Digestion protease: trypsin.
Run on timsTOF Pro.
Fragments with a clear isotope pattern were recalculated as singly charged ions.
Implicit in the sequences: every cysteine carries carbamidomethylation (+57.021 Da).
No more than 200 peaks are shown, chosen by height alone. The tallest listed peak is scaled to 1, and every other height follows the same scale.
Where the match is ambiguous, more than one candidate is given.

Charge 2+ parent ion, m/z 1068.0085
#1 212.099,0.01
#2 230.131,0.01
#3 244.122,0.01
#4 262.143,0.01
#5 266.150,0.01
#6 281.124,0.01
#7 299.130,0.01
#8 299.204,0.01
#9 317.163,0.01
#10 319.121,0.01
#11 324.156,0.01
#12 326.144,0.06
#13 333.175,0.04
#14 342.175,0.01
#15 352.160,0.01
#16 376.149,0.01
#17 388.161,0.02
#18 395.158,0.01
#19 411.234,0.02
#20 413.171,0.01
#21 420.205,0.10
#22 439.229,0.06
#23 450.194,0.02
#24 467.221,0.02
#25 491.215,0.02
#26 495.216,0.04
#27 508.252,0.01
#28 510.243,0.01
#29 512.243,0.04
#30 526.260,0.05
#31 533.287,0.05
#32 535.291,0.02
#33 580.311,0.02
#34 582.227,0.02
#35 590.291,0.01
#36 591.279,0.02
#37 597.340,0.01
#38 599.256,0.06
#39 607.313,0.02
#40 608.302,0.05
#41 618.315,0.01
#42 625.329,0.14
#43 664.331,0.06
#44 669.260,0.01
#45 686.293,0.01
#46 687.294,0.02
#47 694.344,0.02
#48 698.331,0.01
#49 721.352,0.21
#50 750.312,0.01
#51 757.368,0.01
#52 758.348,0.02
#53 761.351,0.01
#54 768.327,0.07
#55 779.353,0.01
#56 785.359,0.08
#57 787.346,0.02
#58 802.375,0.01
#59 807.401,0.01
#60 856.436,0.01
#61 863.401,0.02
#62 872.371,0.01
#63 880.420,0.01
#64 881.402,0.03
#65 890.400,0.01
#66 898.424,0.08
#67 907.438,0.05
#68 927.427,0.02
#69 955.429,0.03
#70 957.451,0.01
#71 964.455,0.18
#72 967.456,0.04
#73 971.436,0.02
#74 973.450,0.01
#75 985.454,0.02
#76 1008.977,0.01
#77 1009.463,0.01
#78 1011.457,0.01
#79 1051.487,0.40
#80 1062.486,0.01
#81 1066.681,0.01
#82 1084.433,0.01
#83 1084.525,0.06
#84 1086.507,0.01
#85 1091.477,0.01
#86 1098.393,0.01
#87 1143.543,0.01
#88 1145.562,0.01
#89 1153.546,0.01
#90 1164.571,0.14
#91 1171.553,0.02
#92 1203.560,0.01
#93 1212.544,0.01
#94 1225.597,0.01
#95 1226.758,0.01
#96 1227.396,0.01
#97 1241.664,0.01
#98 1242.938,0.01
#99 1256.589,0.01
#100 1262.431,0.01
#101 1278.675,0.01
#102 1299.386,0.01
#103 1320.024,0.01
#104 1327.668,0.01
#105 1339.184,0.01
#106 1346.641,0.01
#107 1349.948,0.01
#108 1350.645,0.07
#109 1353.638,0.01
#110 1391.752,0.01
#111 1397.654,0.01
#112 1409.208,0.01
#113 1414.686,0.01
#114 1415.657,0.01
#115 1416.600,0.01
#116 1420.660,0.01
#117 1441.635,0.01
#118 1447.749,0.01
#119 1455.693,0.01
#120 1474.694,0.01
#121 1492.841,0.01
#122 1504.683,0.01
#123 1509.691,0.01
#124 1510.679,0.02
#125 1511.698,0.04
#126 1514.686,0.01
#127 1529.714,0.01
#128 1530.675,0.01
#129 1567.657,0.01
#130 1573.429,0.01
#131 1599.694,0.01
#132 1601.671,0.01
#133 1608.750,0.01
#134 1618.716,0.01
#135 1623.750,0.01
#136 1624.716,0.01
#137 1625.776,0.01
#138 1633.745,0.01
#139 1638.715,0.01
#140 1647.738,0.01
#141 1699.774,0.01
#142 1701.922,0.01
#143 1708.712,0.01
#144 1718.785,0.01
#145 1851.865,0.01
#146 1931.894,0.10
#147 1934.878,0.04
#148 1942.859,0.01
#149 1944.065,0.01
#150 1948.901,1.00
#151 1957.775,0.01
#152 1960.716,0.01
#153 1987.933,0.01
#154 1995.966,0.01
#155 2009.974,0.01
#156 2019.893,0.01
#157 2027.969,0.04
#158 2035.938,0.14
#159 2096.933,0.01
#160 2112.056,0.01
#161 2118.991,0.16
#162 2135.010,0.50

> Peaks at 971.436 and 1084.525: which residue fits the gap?
They sit 113.089 apart, and that matches leucine or isoleucine (L/I) (residue mass 113.084).

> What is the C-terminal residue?
That is lysine (K).

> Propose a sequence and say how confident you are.
1) VSPNNLCWISGWGMLSADK - confident

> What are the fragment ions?
266.150 [b3-H2O]; 326.144 [int. PNN]; 333.175 [y3]; 342.175 [int. NNL]; 388.161 [int. NLC]; 420.205 [y4]; 439.229 [int. PNNL]; 495.216 [b5-NH3]; 512.243 [b5]; 533.287 [y5]; 599.256 [int. PNNLC]; 607.313 [b6-H2O]; 608.302 [b6-NH3]; 625.329 [b6]; 664.331 [y6]; 721.352 [y7]; 757.368 [a7]; 768.327 [b7-NH3]; 785.359 [b7]; 890.400 [y8-NH3]; 907.438 [y8]; 964.455 [y9]; 971.436 [b8]; 1009.463 [y18-H2O^2]; 1051.487 [y10]; 1084.525 [b9]; 1153.546 [b10-H2O]; 1164.571 [y11]; 1171.553 [b10]; 1350.645 [y12]; 1510.679 [y13]; 1623.750 [y14]; 1851.865 [y16]; 1931.894 [y17-NH3]; 1948.901 [y17]; 2035.938 [y18]; 2135.010 [precursor]

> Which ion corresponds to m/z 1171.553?
That's b10 at m/z 1171.553, in other words the first 10 residues (VSPNNLCWIS), charge 1+.